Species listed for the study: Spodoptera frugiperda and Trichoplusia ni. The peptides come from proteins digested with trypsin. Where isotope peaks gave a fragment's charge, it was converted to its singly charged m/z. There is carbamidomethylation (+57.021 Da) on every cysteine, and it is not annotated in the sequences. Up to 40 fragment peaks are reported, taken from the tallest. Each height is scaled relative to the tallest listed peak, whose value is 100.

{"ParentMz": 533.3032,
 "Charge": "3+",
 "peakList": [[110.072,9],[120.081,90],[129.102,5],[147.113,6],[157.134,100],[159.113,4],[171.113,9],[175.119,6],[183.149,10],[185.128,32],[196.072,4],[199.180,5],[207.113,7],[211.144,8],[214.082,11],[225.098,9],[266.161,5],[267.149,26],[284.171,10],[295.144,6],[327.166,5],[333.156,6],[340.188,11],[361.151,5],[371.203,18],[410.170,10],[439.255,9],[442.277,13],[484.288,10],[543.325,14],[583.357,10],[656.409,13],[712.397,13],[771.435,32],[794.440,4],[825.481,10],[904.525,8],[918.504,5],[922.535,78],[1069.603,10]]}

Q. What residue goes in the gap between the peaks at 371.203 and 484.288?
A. Peak-to-peak difference 113.085; matches leucine or isoleucine (L/I), residue mass 113.084.

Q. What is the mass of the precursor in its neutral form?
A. That works out to 1596.888 Da: (m/z − 1.00728) × 3.

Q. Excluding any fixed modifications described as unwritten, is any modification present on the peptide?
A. No.

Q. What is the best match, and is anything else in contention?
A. AILGSSFPLEVISHK
Assignment confidence: very strong

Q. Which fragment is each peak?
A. 147.113 is y1 | 284.171 is y2 | 371.203 is y3 | 484.288 is y4 | 583.357 is y5 | 712.397 is y6 | 825.481 is y7 | 922.535 is y8 | 1069.603 is y9 | 185.128 is b2 | 129.102 is y1-H2O | 266.161 is y2-H2O | 267.149 is y2-NH3 | 904.525 is y8-H2O | 157.134 is a2 | 171.113 is int LG | 183.149 is int PL-CO | 211.144 is int PL | 225.098 is int SH | 340.188 is int PLE | 439.255 is int PLEV | 110.072 is Imm-H | 120.081 is Imm-F

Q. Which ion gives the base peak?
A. At m/z 157.134: a2, corresponding to the first 2 residues (AI), charge 1+, minus CO.

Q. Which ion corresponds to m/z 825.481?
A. The ion y7 gives the peak at m/z 825.481; it corresponds to the last 7 residues (LEVISHK), charge 1+.